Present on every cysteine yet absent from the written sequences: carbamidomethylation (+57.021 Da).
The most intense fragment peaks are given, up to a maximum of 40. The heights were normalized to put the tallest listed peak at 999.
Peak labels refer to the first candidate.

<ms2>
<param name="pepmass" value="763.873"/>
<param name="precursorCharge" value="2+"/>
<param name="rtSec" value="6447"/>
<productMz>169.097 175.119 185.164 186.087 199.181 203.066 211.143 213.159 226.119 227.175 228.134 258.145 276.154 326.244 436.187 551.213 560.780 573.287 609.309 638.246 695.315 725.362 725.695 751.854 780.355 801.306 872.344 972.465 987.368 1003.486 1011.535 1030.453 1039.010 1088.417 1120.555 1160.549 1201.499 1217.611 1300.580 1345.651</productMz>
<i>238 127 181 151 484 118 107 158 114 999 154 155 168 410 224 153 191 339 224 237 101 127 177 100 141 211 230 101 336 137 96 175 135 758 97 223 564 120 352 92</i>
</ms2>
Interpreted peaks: 185.164 [internal-LV-CO] | 199.181 [a2] | 203.066 [internal-SD] | 213.159 [internal-LV] | 227.175 [b2] | 258.145 [y2-H2O] | 276.154 [y2] | 326.244 [b3] | 436.187 [y3] | 551.213 [y4] | 638.246 [y5] | 801.306 [y6] | 872.344 [y7] | 987.368 [y8] | 1088.417 [y9] | 1201.499 [y10] | 1300.580 [y11]
Putative peptide: LLVLTDAYSDCEK (0.99)
Modifications: only the fixed ones
Formula: C66H107N15O24S
Share of listed intensity explained: 62%
Bonds covered: 10 of 12
Protein match: Universal stress protein Aq_178 (aq_178, O66565)
Residues: 4-16
Measured neutral mass: 1525.731 Da
Order not fixed by the main ion series: E12-K13

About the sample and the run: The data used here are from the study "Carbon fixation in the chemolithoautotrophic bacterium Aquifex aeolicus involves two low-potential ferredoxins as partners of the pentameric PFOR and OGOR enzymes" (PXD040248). The sample is from Aquifex aeolicus. The sample: strain: VF5; material: cells; medium: SME mineral medium with thiosulfate under H2/CO2; time: late exponential phase; extract: total protein extract (5% SDS), S-Trap digestion. The proteins were cleaved with trypsin. The peptide ions were fragmented by HCD; the mass spectrometer was Q Exactive.